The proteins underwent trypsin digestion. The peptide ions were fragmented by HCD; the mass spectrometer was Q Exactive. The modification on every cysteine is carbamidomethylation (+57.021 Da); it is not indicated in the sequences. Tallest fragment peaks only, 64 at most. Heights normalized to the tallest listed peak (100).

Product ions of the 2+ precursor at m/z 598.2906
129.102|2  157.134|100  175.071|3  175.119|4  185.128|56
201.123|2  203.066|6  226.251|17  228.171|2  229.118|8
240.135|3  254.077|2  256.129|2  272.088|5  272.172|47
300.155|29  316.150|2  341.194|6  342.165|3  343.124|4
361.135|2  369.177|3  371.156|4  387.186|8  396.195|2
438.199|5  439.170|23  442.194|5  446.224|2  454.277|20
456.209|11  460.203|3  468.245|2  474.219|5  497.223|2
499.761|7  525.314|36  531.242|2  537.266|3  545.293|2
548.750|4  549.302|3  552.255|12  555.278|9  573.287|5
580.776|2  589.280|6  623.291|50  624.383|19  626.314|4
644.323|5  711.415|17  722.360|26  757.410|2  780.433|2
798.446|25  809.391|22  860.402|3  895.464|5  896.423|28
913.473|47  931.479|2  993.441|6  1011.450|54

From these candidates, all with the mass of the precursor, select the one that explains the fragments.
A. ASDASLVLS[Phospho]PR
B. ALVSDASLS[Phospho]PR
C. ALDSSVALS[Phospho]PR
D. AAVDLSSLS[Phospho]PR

C - ALDSSVALS[Phospho]PR. The matched b and y ions number 6 for A, 8 for B, 16 for C and 6 for D.

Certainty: 0.99
Annotation: 157.134 [a2], 175.071 [internal SS], 175.119 [y1], 185.128 [b2], 201.123 [internal LD-CO], 203.066 [internal DS], 229.118 [internal LD], 272.172 [y2], 300.155 [b3], 316.150 [internal LDS], 341.194 [y3-H3PO4], 369.177 [b4-H2O], 387.186 [b4], 396.195 [y7-H2O++], 439.170 [y3], 446.224 [a5], 454.277 [y4-H3PO4], 456.209 [b5-H2O], 474.219 [b5], 497.223 [y9-H2O++], 525.314 [y5-H3PO4], 545.293 [a6], 549.302 [parent-H3PO4++], 552.255 [y4], 555.278 [b6-H2O], 573.287 [b6], 589.280 [parent-H2O++], 623.291 [y5], 624.383 [y6-H3PO4], 626.314 [b7-H2O], 644.323 [b7], 711.415 [y7-H3PO4], 722.360 [y6], 757.410 [b8], 798.446 [y8-H3PO4], 809.391 [y7], 896.423 [y8], 913.473 [y9-H3PO4], 993.441 [y9-H2O], 1011.450 [y9]